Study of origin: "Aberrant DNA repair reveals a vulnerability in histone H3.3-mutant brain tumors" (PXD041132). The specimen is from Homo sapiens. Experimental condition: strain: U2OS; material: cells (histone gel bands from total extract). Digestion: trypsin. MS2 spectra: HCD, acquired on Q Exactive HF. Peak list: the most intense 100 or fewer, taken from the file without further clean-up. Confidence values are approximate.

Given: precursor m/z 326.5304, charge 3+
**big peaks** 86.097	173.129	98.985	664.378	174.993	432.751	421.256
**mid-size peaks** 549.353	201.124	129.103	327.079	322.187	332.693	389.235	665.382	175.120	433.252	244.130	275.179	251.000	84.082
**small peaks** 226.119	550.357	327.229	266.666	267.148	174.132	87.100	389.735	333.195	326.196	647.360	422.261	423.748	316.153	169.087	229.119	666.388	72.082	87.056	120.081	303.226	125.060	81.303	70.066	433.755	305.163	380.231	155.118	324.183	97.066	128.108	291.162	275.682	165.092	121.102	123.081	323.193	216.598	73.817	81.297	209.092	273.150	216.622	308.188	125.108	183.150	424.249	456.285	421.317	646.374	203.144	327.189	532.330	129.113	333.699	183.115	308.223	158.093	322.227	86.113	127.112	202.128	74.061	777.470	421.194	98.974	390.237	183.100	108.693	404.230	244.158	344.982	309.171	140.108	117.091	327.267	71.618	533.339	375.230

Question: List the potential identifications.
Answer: LSLDKVFR [99%]

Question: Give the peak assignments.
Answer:
* 86.10 = imm(L/I)
* 173.13 = a2
* 664.38 = y5
* 432.75 = y7²⁺
* 421.26 = y3
* 549.35 = y4
* 201.12 = b2
* 322.19 = y2
* 332.69 = y5²⁺
* 389.24 = y6²⁺
* 665.38 = y5 13C
* 175.12 = y1
* 433.25 = y7²⁺ 13C
* 244.13 = int. DK
* 275.18 = y4²⁺
* 84.08 = imm(K-NH3)
* 550.36 = y4 13C
* 266.67 = y4-NH3²⁺
* 174.13 = a2 13C
* 87.10 = imm(L/I) 13C
* 389.74 = y6²⁺ 13C
* 333.20 = y5²⁺ 13C
* 422.26 = y3 13C
* 423.75 = y7-H2O²⁺
* 316.15 = int. SLD
* 229.12 = int. LD
* 666.39 = y5 13C2
* 72.08 = imm(V)
* 120.08 = imm(F)
* 433.76 = y7²⁺ 13C2
* 305.16 = y2-NH3
* 380.23 = y6-H2O²⁺
* 324.18 = y5-NH3²⁺
* 275.68 = y4²⁺ 13C
* 323.19 = y2 13C
* 424.25 = y7-H2O²⁺ 13C
* 456.29 = int. LDKV
* 646.37 = y5-H2O
* 532.33 = y4-NH3
* 129.11 = imm(R)
* 333.70 = y5²⁺ 13C2
* 183.12 = b2-H2O
* 158.09 = y1-NH3
* 202.13 = b2 13C
* 777.47 = y6
* 390.24 = y6²⁺ 13C2
* 404.23 = y3-NH3

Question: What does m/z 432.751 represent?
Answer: The ion y7²⁺ gives the peak at m/z 432.751; it corresponds to the last 7 residues (SLDKVFR), charge 2+.

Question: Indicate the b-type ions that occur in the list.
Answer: b2.

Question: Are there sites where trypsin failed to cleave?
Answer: After K5; 1 in total.

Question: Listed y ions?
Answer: y1, y2, y3, y4, y5, y6 and y7.